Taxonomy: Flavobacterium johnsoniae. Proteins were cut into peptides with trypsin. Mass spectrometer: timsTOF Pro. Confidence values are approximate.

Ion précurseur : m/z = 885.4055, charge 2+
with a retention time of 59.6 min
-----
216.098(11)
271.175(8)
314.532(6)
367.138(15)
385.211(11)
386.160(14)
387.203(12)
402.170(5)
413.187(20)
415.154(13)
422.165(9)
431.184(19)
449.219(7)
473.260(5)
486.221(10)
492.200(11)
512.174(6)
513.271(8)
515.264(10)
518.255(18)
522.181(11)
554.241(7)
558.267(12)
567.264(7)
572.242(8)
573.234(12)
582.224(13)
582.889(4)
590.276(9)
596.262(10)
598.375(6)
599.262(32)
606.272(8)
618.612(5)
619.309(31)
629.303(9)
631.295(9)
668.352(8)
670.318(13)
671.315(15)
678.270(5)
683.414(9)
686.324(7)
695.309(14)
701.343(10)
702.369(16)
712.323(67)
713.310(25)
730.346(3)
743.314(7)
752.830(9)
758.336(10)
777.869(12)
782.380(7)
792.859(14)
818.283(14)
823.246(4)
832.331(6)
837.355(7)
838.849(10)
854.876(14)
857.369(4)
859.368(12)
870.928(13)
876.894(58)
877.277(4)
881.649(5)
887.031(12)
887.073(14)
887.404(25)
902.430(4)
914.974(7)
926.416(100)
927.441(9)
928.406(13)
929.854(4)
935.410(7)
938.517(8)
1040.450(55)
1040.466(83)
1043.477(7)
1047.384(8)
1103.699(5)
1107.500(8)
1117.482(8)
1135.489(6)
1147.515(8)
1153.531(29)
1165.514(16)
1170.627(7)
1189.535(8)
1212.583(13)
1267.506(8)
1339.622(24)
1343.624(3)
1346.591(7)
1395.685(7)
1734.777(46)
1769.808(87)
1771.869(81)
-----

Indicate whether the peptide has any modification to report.
No, none.

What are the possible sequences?
NTNTWLNGSYTDDIR (prob. 99%)

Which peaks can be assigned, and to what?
[(926.416, "y8"), (1769.808, "p"), (1040.466, "y9"), (712.323, "y12-NH3++"), (876.894, "p-NH3++"), (599.262, "b5-H2O"), (619.309, "y5"), (1153.531, "y10"), (1339.622, "y11"), (431.184, "b4"), (518.255, "y4"), (670.318, "y11++"), (777.869, "y13++"), (216.098, "b2"), (515.264, "internal NTWL"), (422.165, "internal NGSY"), (271.175, "y2-NH3"), (782.380, "y6"), (730.346, "b6")]

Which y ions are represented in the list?
y4, y5, y6, y8, y9, y10, y11 and y13.